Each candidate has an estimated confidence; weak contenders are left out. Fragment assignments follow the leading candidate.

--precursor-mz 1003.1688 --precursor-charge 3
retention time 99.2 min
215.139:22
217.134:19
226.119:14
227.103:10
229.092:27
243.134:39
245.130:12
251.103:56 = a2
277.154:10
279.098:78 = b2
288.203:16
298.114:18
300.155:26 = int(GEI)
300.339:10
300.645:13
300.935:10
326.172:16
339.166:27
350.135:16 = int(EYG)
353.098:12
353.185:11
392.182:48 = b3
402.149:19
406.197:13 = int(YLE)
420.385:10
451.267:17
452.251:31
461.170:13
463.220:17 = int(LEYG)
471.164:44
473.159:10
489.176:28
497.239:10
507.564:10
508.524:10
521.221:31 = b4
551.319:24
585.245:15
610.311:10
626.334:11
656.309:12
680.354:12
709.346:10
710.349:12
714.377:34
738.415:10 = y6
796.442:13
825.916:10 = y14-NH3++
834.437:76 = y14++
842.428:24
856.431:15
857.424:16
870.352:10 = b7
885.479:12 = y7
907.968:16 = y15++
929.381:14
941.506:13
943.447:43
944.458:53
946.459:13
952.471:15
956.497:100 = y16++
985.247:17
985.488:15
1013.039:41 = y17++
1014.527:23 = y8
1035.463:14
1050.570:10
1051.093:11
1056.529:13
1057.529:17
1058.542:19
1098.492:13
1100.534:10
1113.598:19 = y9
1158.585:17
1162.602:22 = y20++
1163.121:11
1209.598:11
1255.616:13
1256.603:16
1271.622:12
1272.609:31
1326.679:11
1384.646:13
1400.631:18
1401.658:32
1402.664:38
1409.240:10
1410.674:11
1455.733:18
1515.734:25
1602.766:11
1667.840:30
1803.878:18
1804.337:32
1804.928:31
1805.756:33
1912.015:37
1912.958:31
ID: DYLEYGEILPFPESQLVEFKQFSTK
Conf.: very strong, 99%
Modified residues: none
Cleavages seen: 13 of 24
Taxon: Homo sapiens

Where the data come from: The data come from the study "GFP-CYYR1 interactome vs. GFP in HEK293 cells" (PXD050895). The specimen is from Homo sapiens. Sample conditions: strain: HEK293; material: cell lysate; extract: GFP-Trap affinity pull-down. The protease used was trypsin. These are HCD spectra acquired on Q Exactive HF-X.